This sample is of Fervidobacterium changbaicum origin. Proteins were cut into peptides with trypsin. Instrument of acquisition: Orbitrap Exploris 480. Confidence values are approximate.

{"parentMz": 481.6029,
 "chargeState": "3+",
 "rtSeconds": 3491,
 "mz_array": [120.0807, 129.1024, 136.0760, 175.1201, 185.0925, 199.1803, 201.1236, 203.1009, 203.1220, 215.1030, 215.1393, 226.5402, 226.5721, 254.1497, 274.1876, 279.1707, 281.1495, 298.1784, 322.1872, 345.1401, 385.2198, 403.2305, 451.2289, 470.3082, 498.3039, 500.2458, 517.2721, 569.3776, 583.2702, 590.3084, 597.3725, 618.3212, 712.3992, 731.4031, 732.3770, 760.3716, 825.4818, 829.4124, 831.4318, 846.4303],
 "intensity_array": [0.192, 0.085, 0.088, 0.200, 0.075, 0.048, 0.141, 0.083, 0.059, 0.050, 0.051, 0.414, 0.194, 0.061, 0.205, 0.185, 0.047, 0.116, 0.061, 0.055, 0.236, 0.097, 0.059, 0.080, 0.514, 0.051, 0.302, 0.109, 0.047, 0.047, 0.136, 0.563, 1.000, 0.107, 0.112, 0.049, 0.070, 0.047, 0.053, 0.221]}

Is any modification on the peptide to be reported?
No, none.

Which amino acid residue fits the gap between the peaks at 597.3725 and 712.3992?
Taking the difference yields 115.0267, in agreement with aspartate (D), residue mass 115.0269.

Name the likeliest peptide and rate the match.
RVELVDITNEVR
Probability: 0.99

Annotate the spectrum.
120.0807 (b2-NH3(2+)); 175.1201 (y1); 215.1030 (VD internal); 215.1393 (IT internal); 274.1876 (y2); 345.1401 (TNE internal); 385.2198 (b3); 403.2305 (y3); 470.3082 (a4); 498.3039 (b4); 500.2458 (y4-NH3); 517.2721 (y4); 569.3776 (a5); 597.3725 (b5); 618.3212 (y5); 712.3992 (b6); 731.4031 (y6); 825.4818 (b7); 829.4124 (y7-NH3); 846.4303 (y7)

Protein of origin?
YjbQ family protein (CBS1_08030, A0ABX5QT71), residues 12 to 23.

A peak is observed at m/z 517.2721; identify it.
m/z 517.2721 is assigned as y4, that is, the last 4 residues (NEVR), charge 1+.

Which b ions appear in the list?
b3, b4, b5, b6 and b7.